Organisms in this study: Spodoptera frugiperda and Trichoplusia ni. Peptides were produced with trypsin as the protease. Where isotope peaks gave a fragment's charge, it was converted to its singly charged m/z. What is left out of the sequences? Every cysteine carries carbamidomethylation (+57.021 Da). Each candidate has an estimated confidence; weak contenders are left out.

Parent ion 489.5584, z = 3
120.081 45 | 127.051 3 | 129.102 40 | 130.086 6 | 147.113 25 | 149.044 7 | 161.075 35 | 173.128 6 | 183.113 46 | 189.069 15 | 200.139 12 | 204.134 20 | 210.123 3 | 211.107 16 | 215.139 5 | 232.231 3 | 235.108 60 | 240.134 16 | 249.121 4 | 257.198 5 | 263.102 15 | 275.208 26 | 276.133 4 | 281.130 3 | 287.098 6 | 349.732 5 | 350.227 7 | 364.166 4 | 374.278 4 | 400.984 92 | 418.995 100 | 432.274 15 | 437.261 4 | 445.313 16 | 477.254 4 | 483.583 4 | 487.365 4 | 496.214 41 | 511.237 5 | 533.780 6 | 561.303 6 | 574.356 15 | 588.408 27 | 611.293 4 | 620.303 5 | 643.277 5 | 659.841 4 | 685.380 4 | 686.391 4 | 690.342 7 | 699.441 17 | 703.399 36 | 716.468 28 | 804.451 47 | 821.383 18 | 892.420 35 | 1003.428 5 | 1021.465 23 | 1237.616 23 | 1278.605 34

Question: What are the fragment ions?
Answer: 129.10 = y1-H2O; 130.09 = y1-NH3; 147.11 = y1; 161.08 = a2; 189.07 = b2; 204.13 = y2; 511.24 = y9²⁺; 561.30 = y5; 611.29 = y11²⁺; 690.34 = y6; 821.38 = y7; 892.42 = y8; 1021.47 = y9; 1278.61 = y12

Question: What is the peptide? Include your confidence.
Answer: GMGSLEAMENKDGK
Conf.: secure

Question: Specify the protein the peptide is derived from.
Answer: Inosine-5'-monophosphate dehydrogenase (LOC118263464, A0A2H1UZU7, Spodoptera frugiperda), residues 407 to 420; the same sequence is also encoded elsewhere (other genes: 1).

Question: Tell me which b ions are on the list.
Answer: b2.

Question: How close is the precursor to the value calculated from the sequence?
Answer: Calculation gives m/z 489.5586, hence an error of -0.5 ppm.

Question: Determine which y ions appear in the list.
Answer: y1, y2, y5, y6, y7, y8, y9, y11 and y12.